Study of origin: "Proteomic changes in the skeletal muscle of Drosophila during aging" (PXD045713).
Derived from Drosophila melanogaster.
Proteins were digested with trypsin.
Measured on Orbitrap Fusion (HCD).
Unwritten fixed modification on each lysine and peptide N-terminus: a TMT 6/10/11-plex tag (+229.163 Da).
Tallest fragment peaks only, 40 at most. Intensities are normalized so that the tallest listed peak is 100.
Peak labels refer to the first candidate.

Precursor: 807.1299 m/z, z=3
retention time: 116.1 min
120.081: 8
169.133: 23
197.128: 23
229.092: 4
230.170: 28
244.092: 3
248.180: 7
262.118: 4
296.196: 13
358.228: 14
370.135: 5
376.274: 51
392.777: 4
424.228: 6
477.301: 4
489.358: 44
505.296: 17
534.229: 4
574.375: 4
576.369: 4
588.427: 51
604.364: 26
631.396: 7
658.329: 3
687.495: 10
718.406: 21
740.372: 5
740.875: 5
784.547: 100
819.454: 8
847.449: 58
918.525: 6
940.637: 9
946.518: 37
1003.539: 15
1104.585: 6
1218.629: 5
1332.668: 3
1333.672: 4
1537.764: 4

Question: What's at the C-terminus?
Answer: K (lysine).

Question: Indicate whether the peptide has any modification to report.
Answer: No, none.

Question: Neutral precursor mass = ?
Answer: By the relation M = (m/z − 1.00728) × 3, M is 2418.368 Da.

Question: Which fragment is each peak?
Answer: y1 (376.274), y2 (489.358), y3 (588.427), y4 (687.495), y5 (784.547), y5²⁺ (392.777), y7 (940.637), b1 (358.228), b2 (505.296), b3 (604.364), b4 (718.406), b5 (847.449), b6 (946.518), b7 (1003.539), b8 (1104.585), b9 (1218.629), b10 (1332.668), a2 (477.301), a3 (576.369), a5 (819.454), a6 (918.525), internal VP-CO (169.133), internal VP (197.128), internal NN (229.092), internal NE (244.092), internal NF (262.118), internal VPV (296.196), immonium F (120.081), cleaved tag (230.170), b10 iso1 (1333.672)

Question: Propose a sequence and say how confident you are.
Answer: QFVNEVGTNNFGVPVVIK, 0.99

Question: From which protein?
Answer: Large ribosomal subunit protein uL3m (mRpL3, Q8MRV7), residues 60 to 77.